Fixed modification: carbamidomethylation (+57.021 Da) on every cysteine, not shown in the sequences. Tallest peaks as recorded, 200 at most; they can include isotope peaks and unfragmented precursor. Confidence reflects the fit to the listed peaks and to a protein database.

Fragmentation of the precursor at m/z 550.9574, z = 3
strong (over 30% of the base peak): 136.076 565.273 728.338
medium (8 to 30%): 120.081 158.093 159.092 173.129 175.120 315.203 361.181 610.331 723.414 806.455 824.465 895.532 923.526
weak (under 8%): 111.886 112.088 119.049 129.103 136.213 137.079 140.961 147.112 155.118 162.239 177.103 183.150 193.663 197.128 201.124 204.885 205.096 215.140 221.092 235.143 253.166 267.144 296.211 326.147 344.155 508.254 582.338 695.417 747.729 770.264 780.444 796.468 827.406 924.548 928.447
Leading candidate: (+26.02)-IREQGLTVYGFGER [likely, 70%]
Observed mass: 1649.850 Da
Explained peaks:
y1 175.120
y3 361.181
y4 508.254
y5 565.273
y6 728.338
y7 827.406
y8 928.447
b2 296.211
b5 610.331
b6 723.414
b7 824.465
b8 923.526
y1-NH3 158.093
y3-NH3 344.155
b7-H2O 806.455
a5 582.338
a6 695.417
a7 796.468
a8 895.532
TV-CO internal 173.129
GF-CO internal 177.103
LT-H2O internal 197.128
TV internal 201.124
GF internal 205.096
LT internal 215.140
YG internal 221.092
imm(R-NH3) 112.088
imm(F) 120.081
imm(Y) 136.076
imm(Y) iso1 137.079

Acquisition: Taxonomy: Cupriavidus necator H16. Recorded for this sample: strain: Re2058/pCB113 (derived from H16); material: promoter pull-down eluate from crude protein extract; medium: mineral salts medium with canola oil and urea; treatment: promoter DNA pull-down. Proteolysis: trypsin. What were the spectra measured on? Q Exactive HF. Processing: isotope clusters collapsed and converted to charge 1; other peaks left as measured.